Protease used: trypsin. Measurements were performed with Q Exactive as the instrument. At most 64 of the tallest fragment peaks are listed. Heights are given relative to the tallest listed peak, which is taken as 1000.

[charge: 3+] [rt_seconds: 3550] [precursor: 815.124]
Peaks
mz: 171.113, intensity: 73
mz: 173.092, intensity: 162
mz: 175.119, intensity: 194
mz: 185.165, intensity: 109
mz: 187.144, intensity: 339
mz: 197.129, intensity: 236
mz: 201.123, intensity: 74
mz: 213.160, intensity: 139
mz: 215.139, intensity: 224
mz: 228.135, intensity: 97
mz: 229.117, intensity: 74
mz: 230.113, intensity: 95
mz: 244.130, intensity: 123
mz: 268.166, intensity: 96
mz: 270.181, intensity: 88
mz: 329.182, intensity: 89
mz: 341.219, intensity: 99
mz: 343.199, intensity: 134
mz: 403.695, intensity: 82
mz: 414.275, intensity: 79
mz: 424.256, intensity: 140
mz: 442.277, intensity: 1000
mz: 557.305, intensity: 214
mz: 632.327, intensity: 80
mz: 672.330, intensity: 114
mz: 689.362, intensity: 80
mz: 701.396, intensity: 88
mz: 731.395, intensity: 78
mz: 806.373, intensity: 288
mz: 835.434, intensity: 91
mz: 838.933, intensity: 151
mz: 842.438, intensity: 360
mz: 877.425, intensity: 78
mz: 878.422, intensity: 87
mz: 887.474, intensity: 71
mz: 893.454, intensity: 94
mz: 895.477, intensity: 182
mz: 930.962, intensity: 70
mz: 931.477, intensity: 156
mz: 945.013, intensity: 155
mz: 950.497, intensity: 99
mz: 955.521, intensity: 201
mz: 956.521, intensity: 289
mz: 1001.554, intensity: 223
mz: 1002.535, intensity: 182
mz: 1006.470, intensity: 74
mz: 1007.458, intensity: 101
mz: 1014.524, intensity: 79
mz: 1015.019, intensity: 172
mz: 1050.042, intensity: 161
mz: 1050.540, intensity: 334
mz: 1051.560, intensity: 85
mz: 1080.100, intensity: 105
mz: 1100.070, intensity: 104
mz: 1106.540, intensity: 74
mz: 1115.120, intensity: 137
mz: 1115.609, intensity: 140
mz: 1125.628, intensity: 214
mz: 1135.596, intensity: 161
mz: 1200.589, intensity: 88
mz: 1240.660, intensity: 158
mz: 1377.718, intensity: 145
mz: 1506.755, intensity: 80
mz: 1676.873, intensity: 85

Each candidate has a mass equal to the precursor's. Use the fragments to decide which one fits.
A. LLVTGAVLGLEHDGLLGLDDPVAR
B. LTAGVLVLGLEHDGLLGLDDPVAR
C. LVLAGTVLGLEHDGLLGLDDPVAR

Best fit: B

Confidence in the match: 0.99
Peak labels:
- 171.113: int LG
- 173.092: int TA
- 175.119: y1
- 185.165: int VL-CO
- 187.144: a2
- 197.129: b2-H2O
- 201.123: int LD-CO
- 213.160: int VL
- 215.139: b2
- 228.135: int AGV
- 229.117: int LD
- 230.113: int TAG
- 268.166: b3-H2O
- 270.181: int GVL
- 329.182: int TAGV
- 341.219: int AGVL
- 343.199: b4
- 424.256: b5-H2O
- 442.277: y4
- 557.305: y5
- 672.330: y6
- 689.362: y13^2
- 838.933: y16^2
- 842.438: y8
- 895.477: y17^2
- 945.013: y18^2
- 955.521: y9
- 1001.554: b20^2
- 1115.120: y22^2
- 1125.628: y11
- 1240.660: y12
- 1377.718: y13
- 1506.755: y14
- 1676.873: y16